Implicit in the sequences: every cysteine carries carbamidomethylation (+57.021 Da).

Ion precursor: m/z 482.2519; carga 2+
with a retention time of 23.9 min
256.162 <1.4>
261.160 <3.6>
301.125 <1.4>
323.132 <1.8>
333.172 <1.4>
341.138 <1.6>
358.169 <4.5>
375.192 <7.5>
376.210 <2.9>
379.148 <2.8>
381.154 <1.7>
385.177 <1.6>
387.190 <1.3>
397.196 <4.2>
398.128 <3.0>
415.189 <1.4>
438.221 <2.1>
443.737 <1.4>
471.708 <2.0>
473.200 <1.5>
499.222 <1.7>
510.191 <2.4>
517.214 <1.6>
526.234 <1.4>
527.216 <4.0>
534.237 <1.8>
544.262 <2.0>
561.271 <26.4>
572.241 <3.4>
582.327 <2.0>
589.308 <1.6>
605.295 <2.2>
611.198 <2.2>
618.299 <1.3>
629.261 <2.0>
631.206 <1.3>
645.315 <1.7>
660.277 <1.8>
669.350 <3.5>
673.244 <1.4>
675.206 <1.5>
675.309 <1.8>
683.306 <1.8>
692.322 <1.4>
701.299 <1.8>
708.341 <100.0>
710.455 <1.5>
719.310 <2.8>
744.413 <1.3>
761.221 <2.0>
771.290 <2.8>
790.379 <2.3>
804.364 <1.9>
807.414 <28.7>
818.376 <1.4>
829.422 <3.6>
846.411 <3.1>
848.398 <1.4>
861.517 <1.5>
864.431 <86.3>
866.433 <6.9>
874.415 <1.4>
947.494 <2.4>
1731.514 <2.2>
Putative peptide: VGVFWNNK - high, 99%
Calculated monoisotopic mass: 962.4974 Da; Precursor mass error: -8.5 ppm; Explained intensity: 71%; Bonds covered: 6 of 7; Organism: Periconia digitata; Observed mass: 962.489 Da
Peak assignments:
256.162 <1.4> b3
261.160 <3.6> y2
301.125 <1.4> int(WN)
323.132 <1.8> ?
333.172 <1.4> ?
341.138 <1.6> ?
358.169 <4.5> y3-NH3
375.192 <7.5> y3
376.210 <2.9> ?
379.148 <2.8> ?
381.154 <1.7> ?
385.177 <1.6> ?
387.190 <1.3> ?
397.196 <4.2> ?
398.128 <3.0> ?
415.189 <1.4> ?
438.221 <2.1> ?
443.737 <1.4> ?
471.708 <2.0> ?
473.200 <1.5> ?
499.222 <1.7> ?
510.191 <2.4> ?
517.214 <1.6> ?
526.234 <1.4> ?
527.216 <4.0> ?
534.237 <1.8> ?
544.262 <2.0> y4-NH3
561.271 <26.4> y4
572.241 <3.4> ?
582.327 <2.0> ?
589.308 <1.6> b5
605.295 <2.2> ?
611.198 <2.2> ?
618.299 <1.3> ?
629.261 <2.0> ?
631.206 <1.3> ?
645.315 <1.7> ?
660.277 <1.8> ?
669.350 <3.5> ?
673.244 <1.4> ?
675.206 <1.5> ?
675.309 <1.8> ?
683.306 <1.8> ?
692.322 <1.4> ?
701.299 <1.8> ?
708.341 <100.0> y5
710.455 <1.5> ?
719.310 <2.8> ?
744.413 <1.3> ?
761.221 <2.0> ?
771.290 <2.8> ?
790.379 <2.3> y6-NH3
804.364 <1.9> ?
807.414 <28.7> y6
818.376 <1.4> ?
829.422 <3.6> ?
846.411 <3.1> ?
848.398 <1.4> ?
861.517 <1.5> ?
864.431 <86.3> y7
866.433 <6.9> ?
874.415 <1.4> ?
947.494 <2.4> ?
1731.514 <2.2> ?

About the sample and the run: Sample organism: Periconia digitata. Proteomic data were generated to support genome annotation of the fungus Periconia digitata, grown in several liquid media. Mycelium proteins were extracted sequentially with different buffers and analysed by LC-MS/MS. The digest was prepared with trypsin. Which instrument? timsTOF Pro.